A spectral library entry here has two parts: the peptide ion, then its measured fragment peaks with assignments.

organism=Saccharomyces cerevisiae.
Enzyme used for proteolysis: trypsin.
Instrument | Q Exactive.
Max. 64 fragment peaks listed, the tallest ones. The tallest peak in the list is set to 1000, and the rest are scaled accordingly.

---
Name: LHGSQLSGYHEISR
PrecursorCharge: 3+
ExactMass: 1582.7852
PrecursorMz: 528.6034
mz_values: [110.071,120.081,129.065,129.102,130.086,133.061,136.075,143.117,147.112,166.061,171.076,175.118,178.134,182.044,185.164,186.123,187.107,195.088,212.103,213.159,216.098,219.079,223.154,234.124,242.149,245.077,251.149,255.108,262.150,272.171,273.119,308.170,316.112,321.170,342.214,370.686,375.235,413.223,429.192,431.234,471.220,474.730,484.273,486.267,490.906,504.276,506.235,516.925,523.262,531.273,586.787,600.369,641.333,643.322,667.326,709.429,728.345,736.348,740.375,804.404,830.378,861.417,948.446,1061.531]
intensity_values: [1000,44,54,331,128,235,431,46,131,294,67,375,121,50,262,45,40,51,40,137,157,52,286,316,47,55,737,67,227,142,135,109,52,233,47,47,189,65,43,59,134,49,58,45,216,393,58,66,53,105,64,47,428,47,220,49,44,40,64,134,98,284,608,237]
annotation: ["Imm-H",null,null,null,null,null,"Imm-Y",null,null,null,null,"y1+",null,null,null,null,null,"int. HG",null,null,"int. SQ",null,"a2+",null,"int. QL",null,"b2+","int. GSQ-H2O","y2+",null,"int. GSQ","b3+",null,"y5++",null,null,"y3+",null,null,null,null,"y8++",null,"y4-H2O+","y13+++","y4+","b5-NH3+",null,"b5+","y9++","y10-NH3++",null,"y5+",null,"y12++",null,null,null,null,"y6+",null,"y7+","y8+","y9+"]
Match probability: 0.99